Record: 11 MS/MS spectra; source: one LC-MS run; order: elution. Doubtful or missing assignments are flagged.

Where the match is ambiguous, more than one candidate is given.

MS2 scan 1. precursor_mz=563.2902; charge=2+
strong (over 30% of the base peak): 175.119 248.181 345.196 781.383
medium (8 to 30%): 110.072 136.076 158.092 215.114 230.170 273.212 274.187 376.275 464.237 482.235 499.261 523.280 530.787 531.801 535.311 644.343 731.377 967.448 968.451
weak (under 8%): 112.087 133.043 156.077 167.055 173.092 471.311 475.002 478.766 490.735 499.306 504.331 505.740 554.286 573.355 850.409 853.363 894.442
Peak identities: y1 +R 175.119, y4 +SYG 482.235, y7 +LGE 781.383, b1 +(+229.16)-N(+0.98) 345.196, b4 +LGE 644.343, b5 +S 731.377, b6 +Y 894.442, y1-NH3 158.092, y2-NH3 215.114, precursor-H2O^2+ 554.286, imm(R-NH3) 112.087, imm(Y) 136.076, cleaved tag 230.170
Sequence: (+229.16)-N(+0.98)LGESYGR
Chance of being right: 0.99
Precursor mass error: -0.6 ppm; Neutral mass: 1124.566 Da

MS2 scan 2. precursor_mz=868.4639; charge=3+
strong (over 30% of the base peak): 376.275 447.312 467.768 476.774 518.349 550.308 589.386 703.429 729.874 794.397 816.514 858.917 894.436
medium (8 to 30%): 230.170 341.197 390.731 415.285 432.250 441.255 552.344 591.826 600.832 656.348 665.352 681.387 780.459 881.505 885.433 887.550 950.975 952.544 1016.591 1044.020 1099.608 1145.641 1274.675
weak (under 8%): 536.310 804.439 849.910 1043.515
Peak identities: y1 +K(+229.16) 376.275, y2 +A 447.312, y3 +A 518.349, y4 +A 589.386, y5 +N 703.429, y6 +I 816.514, y7 +A 887.550, y8 +E 1016.591, y9 +E 1145.641, y10 +E 1274.675, b2 +K(+229.16)G 415.285, b3 +H 552.344, b4 +E 681.387, b4^2+ 341.197, b5 +V 780.459, b5^2+ 390.731, b6 +T 881.505, b6^2+ 441.255, b7 +A 952.544, b7^2+ 476.774, b8 +F 1099.608, b8^2+ 550.308, b9^2+ +T 600.832, b10^2+ +E 665.352, b11^2+ +E 729.874, b12^2+ +E 794.397, b13^2+ +E 858.917, b14^2+ +A 894.436, b15^2+ +I 950.975, b17^2+ +NA 1043.515, b6-H2O^2+ 432.250, b7-H2O^2+ 467.768, b9-H2O^2+ 591.826, b10-H2O^2+ 656.348, b13-H2O^2+ 849.910, b14-H2O^2+ 885.433, cleaved tag 230.170, b17^2+ iso1 1044.020
Sequence: K(+229.16)GHEVTAFTEEEEAINAAAK(+229.16)
Chance of being right: 0.90
Other candidates: (+229.16)-KGHEVTAFTEEEEAINAAAK(+229.16) [0.05]
The peaks do not settle the modification site.
Precursor mass error: +2.1 ppm; Neutral mass: 2602.370 Da

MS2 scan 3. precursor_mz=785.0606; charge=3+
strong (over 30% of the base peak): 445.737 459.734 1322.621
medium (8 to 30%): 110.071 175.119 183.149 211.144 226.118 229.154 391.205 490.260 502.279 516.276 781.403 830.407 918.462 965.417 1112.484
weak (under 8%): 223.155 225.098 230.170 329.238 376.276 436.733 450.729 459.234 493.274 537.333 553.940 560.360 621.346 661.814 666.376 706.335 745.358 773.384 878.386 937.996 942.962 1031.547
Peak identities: y1 +R 175.119, y4 +SVE 490.260, y6 +TD 706.335, y8 +GD 878.386, y9 +S 965.417, y10 +F 1112.484, y12 +PL 1322.621, y12^2+ 661.814, b1 +(+229.16)-V 329.238, b3 +AH 537.333, b4 +E 666.376, b5 +N(+0.98) 781.403, b5^2+ 391.205, b6 +H 918.462, b6^2+ 459.734, b7 +I 1031.547, b7^2+ 516.276, b9^2+ +PL 621.346, b6-H2O^2+ 450.729, int. IP-CO 183.149, int. IP 211.144, imm(H) 110.071, cleaved tag 230.170
Sequence: (+229.16)-VAHEN(+0.98)HIPLFSGDTDSVER
Chance of being right: 0.99
Precursor mass error: +2.2 ppm; Neutral mass: 2352.160 Da

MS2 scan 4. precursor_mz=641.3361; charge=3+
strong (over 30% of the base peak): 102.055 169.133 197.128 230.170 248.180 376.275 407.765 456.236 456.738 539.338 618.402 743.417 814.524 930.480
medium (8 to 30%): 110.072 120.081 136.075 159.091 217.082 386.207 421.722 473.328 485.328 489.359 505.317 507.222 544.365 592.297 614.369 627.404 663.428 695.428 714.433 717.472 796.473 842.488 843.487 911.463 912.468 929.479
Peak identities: y1 +K(+229.16) 376.275, y2 +Y 539.338, y4 +GV 695.428, y5 +T 796.473, b3 +(+229.16)-TTC(+57.02) 592.297, imm(F) 120.081, imm(Y) 136.075, cleaved tag 230.170
Sequence: (+229.16)-TTC(+57.02)FNC(+57.02)ITGVYK(+229.16)
Chance of being right: 0.85
Precursor mass error: +1.1 ppm; Neutral mass: 1920.986 Da

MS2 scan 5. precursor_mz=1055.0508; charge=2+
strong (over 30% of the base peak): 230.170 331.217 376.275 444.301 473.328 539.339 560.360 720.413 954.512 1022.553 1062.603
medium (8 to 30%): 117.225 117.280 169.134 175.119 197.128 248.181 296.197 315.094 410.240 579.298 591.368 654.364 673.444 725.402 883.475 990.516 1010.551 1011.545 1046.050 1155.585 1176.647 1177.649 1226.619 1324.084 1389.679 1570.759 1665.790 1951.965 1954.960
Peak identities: y1 +K(+229.16) 376.275, y2 +Y 539.339, y3 +D 654.364, y4 +A 725.402, y11 1226.619, y12 +Y 1389.679, y14 +FE 1665.790, b1 +(+229.16)-T 331.217, b2 +I 444.301, b3 +F 591.368, b4 +E 720.413, b5 +Y 883.475, b6 +A 954.512, b9 +GGS 1155.585, b14 1570.759, precursor-H2O^2+ 1046.050, cleaved tag 230.170
Sequence: (+229.16)-TIFEYAGGSTGAADYK(+229.16)
Chance of being right: 0.99
Precursor mass error: +1.8 ppm; Neutral mass: 2108.087 Da

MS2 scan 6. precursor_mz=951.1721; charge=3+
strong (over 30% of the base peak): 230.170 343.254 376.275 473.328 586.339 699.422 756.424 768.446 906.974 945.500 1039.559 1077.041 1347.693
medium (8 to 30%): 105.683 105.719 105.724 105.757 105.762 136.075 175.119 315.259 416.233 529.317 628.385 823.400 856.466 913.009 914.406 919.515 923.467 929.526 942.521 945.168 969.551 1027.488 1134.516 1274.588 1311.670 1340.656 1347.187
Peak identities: y1 +K(+229.16) 376.275, y4 +C(+57.02)W(+31.99)C(+57.02) 914.406, y5 +L 1027.488, y8 +AEI 1340.656, y10^2+ +K(+229.16)D 906.974, y13^2+ +PQD 1077.041, b1 +(+229.16)-L 343.254, b3 +NE 586.339, b4 +L 699.422, b7 +PQD 1039.559, b9^2+ +K(+229.16)D 756.424, b11^2+ +AE 856.466, b12^2+ +I 913.009, b13^2+ +L 969.551, a1 315.259, precursor-H2O^3+ 945.168, precursor-NH3^3+ 945.500, cleaved tag 230.170
Sequence: (+229.16)-LNELPQDK(+229.16)DAEILC(+57.02)W(+31.99)C(+57.02)K(+229.16)
Chance of being right: 0.90
Precursor mass error: +2.8 ppm; Neutral mass: 2850.494 Da

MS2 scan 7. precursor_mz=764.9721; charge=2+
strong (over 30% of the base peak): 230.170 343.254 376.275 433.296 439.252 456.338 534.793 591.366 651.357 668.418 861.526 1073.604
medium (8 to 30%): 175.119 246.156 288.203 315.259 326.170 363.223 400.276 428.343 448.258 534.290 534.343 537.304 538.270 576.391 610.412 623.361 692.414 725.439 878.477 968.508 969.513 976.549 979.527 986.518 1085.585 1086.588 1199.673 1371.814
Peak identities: y1 +K(+229.16) 376.275, y3 +LS 576.391, y6 +GLD 861.526, y7 +N(+0.98) 976.549, y8 +P 1073.604, y8^2+ 537.304, b1 +(+229.16)-I 343.254, b2 +I 456.338, b4 +PN(+0.98) 668.418, b5 +G 725.439, a1 315.259, a2 428.343, int. IPN(+0.98) 326.170, cleaved tag 230.170
Sequence: (+229.16)-IIPN(+0.98)GLDLSK(+229.16)
Chance of being right: 0.99
Precursor mass error: +1.2 ppm; Neutral mass: 1527.930 Da

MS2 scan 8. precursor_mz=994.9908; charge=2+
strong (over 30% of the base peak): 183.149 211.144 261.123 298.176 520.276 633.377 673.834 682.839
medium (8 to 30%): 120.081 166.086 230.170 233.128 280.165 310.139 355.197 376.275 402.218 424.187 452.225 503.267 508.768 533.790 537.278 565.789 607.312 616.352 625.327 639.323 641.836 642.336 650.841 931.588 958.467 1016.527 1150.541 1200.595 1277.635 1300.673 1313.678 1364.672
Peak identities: b6 958.467, b8 +IE 1200.595, b9 +I 1313.678, cleaved tag 230.170
Sequence: (+229.16)-QIENEDIEIPYYAY
Chance of being right: 0.45
Neutral mass: 1987.967 Da

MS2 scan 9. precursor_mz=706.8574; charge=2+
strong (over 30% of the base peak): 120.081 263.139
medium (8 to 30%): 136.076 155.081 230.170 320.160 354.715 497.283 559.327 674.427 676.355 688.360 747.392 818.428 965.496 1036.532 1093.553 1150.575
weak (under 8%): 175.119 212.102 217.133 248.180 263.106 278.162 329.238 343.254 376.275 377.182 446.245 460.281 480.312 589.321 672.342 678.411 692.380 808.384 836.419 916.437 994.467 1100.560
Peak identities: y2 +PF 263.139, y3 +G 320.160, y4 +G 377.182, b1 +(+229.16)-V 329.238, b2 +M 460.281, b3 +E 589.321, b4 +S 676.355, b5 +A 747.392, b6 +A 818.428, b7 +F 965.496, b8 +A 1036.532, b9 +G 1093.553, b10 +G 1150.575, int. GP 155.081, int. GGP 212.102, imm(F) 120.081, cleaved tag 230.170
Sequence: (+229.16)-VMESAAFAGGPF
Chance of being right: 0.99
Precursor mass error: -0.4 ppm; Neutral mass: 1411.700 Da

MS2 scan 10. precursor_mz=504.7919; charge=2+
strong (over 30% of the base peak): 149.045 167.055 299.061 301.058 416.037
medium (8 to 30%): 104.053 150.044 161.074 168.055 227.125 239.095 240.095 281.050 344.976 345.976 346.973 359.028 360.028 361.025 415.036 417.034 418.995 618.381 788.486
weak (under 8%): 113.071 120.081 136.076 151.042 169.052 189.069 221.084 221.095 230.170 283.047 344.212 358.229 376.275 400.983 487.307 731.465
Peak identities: y2 +MA 221.095, b2 +(+229.16)-GA 358.229, b4 +FL 618.381, b5 +L 731.465, b6 +G 788.486, imm(M) 104.053, imm(F) 120.081, cleaved tag 230.170
Sequence: (+229.16)-GAFLLGMA
Chance of being right: 0.55
Neutral mass: 1007.569 Da

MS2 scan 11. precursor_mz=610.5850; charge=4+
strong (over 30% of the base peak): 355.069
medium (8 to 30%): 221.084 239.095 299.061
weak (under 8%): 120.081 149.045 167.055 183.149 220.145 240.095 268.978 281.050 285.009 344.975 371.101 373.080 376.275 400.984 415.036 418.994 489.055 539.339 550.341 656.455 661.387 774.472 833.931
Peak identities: y1 +K(+229.16) 376.275, y3 +SS 550.341, b4 661.387, b5 +I 774.472, imm(F) 120.081
Sequence: (+229.16)-IGFNIPLTGDIPDVGESSK(+229.16) and a sodium ion in place of a proton (+21.982 Da), position not fixed by the fragments
Chance of being right: 0.40
Neutral mass: 2438.311 Da

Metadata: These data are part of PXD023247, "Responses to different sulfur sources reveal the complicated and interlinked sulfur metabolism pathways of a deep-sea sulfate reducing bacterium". Organism of origin: Oceanidesulfovibrio marinus. Experimental condition: run type: fraction series; strain: CS1; material: cells. The protein sample was treated with trypsin for digestion. The fragmentation method was HCD, and the measurements were made on Q Exactive Plus.